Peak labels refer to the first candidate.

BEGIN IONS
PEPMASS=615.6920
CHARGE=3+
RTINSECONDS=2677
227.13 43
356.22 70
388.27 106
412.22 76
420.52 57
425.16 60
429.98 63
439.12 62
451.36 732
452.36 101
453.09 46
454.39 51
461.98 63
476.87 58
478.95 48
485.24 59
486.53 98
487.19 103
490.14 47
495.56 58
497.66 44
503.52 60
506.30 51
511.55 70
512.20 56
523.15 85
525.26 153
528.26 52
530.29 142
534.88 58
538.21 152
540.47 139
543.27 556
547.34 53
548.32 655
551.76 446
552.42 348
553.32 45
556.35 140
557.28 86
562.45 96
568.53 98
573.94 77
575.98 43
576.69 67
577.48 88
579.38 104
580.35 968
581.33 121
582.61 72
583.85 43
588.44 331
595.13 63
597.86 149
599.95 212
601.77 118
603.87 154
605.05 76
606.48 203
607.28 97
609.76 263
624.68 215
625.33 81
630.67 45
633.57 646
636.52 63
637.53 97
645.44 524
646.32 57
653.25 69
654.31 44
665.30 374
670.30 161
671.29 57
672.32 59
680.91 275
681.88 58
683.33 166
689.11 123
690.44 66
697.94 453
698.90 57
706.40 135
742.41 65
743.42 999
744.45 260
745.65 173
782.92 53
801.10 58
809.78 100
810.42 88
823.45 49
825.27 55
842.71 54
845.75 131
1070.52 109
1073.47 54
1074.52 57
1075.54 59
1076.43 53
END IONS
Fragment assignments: 451.36 is y1 +K[TMTpro]; 580.35 is y2 +E; 743.42 is y3 +Y; 588.44 is y4(2+) +K[TMTpro]; 645.44 is y5(2+) +N; 680.91 is y6(2+) +A; 810.42 is y8(2+) +EE; 540.47 is y8(3+); 227.13 is b2 +LL; 356.22 is b3 +E; 485.24 is b4 +E; 556.35 is b5 +A; 670.30 is b6 +N; 551.76 is b7(2+) +K[TMTpro]; 633.57 is b8(2+) +Y; 697.94 is b9(2+) +E; 689.11 is b9-H2O(2+); 609.76 is p-H2O(3+); 452.36 is y1 iso1; 581.33 is y2 iso1; 671.29 is b6 iso1; 744.45 is y3 iso1
Best hit: LLEEANK[TMTpro]YEK[TMTpro], 99%
Monoisotopic mass: 1844.0541 Da
Precursor mass error: +0.1 ppm
Explained intensity: 46%
Backbone bonds with an ion: 8 of 9
Protein: Thyroid receptor-interacting protein 11 (TRIP11, Q15643)
Location: 732-741
Protein's organism: Homo sapiens
Precursor neutral mass: 1844.054 Da

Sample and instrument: This one is from Homo sapiens. Sample conditions: strain: neuroblastoma cell line expressing inducible ALK-BirA*; material: cells; extract: streptavidin pull-down of biotinylated proteins. Digest: trypsin. Fragmentation: CID; instrument: Orbitrap Fusion Lumos. Low-resolution MS/MS; allow 0.5 m/z on fragment masses.